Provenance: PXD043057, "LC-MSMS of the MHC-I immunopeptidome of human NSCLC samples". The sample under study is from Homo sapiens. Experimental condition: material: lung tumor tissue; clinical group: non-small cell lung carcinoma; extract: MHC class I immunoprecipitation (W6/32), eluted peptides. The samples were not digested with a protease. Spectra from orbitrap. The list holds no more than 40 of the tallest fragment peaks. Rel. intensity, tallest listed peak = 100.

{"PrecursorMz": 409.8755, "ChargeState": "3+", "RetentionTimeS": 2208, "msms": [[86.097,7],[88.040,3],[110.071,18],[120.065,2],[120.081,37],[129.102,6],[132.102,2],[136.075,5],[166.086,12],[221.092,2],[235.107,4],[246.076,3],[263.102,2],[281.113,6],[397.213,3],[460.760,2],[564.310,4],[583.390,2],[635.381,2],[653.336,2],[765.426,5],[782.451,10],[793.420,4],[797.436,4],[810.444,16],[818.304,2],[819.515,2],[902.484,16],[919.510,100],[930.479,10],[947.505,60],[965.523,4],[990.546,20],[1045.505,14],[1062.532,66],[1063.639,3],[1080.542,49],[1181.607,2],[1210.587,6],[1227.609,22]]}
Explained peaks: 88.040: immonium D, 110.071: immonium H, 120.081: immonium F, 166.086: y1+, 263.102: y2-H2O+, 281.113: y2+, 397.213: b6-NH3++, 564.310: b4+, 782.451: a6+, 793.420: b6-NH3+, 810.444: b6+, 919.510: a7+, 930.479: b7-NH3+, 947.505: b7+, 1045.505: b8-NH3+, 1062.532: b8+, 1227.609: parent+
Top hit: HRNRVFHDF
ID confidence: high, 99%
PTMs: none; Calculated monoisotopic mass: 1226.6057 Da; Precursor error: -0.9 ppm; Bonds covered: 4 of 8; Protein: Probable ATP-dependent RNA helicase DDX6 (DDX6, P26196); Order not fixed by the main ion series: H1-R4, V5-F6